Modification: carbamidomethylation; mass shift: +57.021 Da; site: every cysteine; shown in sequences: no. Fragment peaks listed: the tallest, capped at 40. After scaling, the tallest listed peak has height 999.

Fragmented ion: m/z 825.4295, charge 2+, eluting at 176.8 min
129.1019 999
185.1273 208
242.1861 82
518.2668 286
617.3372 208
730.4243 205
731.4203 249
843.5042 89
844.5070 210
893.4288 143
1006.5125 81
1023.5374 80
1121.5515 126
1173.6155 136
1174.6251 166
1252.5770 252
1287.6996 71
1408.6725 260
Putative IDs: {"KLGVMDLTAICLCR": 0.90}
Molecular formula: C69H124N20O20S3 | Precursor mass error: -1.1 ppm | Backbone bonds with an ion: 5 of 13 | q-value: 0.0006 | Protein's organism: Pseudomonas putida
What each peak is:
  242.1861 b2
  893.4288 y7
  1006.5125 y8
  1121.5515 y9
  1252.5770 y10
  1408.6725 y12

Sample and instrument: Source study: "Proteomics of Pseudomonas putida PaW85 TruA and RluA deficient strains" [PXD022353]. The sample derives from Pseudomonas putida KT2440. The sample: strain: PaW85 (KT2440 isogenic); material: whole cells; genotype: rluA deletion; medium: M9 glucose + casamino acids; time: mid-log phase. Cleavage enzyme: trypsin. MS instrument: LTQ Orbitrap XL.